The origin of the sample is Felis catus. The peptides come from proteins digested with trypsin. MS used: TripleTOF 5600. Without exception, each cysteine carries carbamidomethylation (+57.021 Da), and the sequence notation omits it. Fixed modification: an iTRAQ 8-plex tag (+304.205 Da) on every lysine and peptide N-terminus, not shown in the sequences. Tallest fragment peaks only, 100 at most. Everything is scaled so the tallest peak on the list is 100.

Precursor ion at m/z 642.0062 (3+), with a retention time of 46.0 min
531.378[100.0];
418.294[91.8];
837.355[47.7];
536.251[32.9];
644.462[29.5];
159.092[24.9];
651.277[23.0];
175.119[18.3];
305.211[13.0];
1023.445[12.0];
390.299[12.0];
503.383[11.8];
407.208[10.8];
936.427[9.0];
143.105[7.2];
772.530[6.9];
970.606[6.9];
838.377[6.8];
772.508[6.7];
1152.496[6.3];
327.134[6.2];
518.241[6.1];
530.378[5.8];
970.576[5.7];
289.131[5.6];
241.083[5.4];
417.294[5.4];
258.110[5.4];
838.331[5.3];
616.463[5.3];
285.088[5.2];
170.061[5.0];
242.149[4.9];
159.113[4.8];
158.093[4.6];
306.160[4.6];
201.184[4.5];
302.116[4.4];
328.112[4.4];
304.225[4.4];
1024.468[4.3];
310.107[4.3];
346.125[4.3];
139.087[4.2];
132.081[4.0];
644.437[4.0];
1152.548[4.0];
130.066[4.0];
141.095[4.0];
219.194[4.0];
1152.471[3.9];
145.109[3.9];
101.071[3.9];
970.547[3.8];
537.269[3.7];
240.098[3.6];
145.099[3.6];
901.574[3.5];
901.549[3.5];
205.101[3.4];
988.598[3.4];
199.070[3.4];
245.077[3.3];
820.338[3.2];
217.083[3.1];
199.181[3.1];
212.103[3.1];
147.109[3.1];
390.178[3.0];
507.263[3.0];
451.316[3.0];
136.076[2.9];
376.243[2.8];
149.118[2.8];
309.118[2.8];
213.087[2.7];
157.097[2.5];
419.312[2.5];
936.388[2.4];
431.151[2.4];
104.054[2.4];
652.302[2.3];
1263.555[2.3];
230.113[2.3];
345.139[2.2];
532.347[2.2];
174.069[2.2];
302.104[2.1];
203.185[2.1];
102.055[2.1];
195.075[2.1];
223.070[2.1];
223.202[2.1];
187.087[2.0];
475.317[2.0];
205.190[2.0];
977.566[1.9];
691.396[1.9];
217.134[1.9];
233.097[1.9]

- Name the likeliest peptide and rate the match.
  * LLIQESVWDETMR: very high, 99%

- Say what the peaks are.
  101.071 [immonium Q], 102.055 [immonium E], 104.054 [immonium M], 158.093 [y1-17], 159.092 [immonium W], 175.119 [y1], 199.070 [int. ES-18], 205.101 [int. TM-28], 217.083 [int. ES], 230.113 [int. QE-28], 233.097 [int. TM], 240.098 [int. QE-18], 242.149 [int. IQ], 245.077 [int. DE], 258.110 [int. QE], 289.131 [y2-17], 305.211 [tag ion], 306.160 [y2], 328.112 [int. DET-18], 345.139 [int. QES], 346.125 [int. DET], 390.178 [y3-17], 390.299 [a1], 407.208 [y3], 418.294 [b1], 503.383 [a2], 518.241 [y4-18], 531.378 [b2], 536.251 [y4], 616.463 [a3], 644.462 [b3], 651.277 [y5], 772.530 [b4], 820.338 [y6-17], 837.355 [y6], 901.574 [b5], 936.427 [y7], 970.576 [b6-18], 988.598 [b6], 1023.445 [y8], 1152.496 [y9]

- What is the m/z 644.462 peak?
  m/z 644.462 corresponds to b3, i.e. the first 3 residues (LLI), charge 1+.